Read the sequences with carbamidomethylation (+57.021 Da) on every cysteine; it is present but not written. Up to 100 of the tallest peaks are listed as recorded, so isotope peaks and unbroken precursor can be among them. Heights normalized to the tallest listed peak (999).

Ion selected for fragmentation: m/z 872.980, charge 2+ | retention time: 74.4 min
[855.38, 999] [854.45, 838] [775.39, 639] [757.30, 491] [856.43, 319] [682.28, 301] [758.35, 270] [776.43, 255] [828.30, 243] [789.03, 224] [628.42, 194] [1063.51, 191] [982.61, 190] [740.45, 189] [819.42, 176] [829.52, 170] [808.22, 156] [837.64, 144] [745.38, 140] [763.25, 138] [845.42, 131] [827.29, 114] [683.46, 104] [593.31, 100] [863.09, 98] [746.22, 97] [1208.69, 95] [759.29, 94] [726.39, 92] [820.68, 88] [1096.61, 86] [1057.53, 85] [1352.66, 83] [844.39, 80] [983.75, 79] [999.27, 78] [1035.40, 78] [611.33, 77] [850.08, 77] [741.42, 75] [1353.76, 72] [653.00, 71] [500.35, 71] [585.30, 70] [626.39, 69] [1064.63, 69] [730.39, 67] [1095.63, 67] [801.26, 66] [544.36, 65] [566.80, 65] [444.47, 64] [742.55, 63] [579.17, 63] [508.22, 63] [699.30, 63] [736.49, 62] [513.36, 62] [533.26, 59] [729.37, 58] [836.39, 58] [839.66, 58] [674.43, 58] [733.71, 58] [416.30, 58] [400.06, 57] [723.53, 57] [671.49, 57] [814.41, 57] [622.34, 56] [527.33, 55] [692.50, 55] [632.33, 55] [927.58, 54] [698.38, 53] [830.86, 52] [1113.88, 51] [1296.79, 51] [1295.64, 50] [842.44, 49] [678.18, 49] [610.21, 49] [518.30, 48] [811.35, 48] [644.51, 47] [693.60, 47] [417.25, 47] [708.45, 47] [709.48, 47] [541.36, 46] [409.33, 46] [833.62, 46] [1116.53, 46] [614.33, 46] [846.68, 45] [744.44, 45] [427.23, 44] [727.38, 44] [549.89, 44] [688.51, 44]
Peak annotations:
  585.30 y5
  682.28 y6 +P
  819.42 y7 +H
  982.61 y8 +Y
  1095.63 y9 +I
  1208.69 y10 +I
  1295.64 y11 +S
  1352.66 y12 +G
  789.03 y14 2+ +SH
  837.64 y15 2+ +P
  763.25 b8
  1063.51 b10 +YH
  632.33 b7-H2O
  622.34 a7
  745.38 b8-H2O or y13 2+
  683.46 y6 isotope
  983.75 y8 isotope
  1064.63 b10 isotope
  1296.79 y11 isotope
  1353.76 y12 isotope
Best match: APSHGSIIYHPSLLPR (confidence 0.99)
Formula: C80H125N23O21; Theoretical neutral mass: 1743.9420 Da; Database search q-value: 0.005; Measured neutral mass: 1743.945 Da

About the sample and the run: Taxon: Canis lupus familiaris. The sample: strain: MDCK; material: extracellular vesicles from conditioned medium; medium: MEM with 5% exosome-depleted FBS; extract: ultracentrifugation pellet, tryptic digest. Peptides were produced with trypsin as the protease. Analysis was carried out on LTQ Orbitrap Elite. Expect fragment mass errors of up to 0.5 m/z.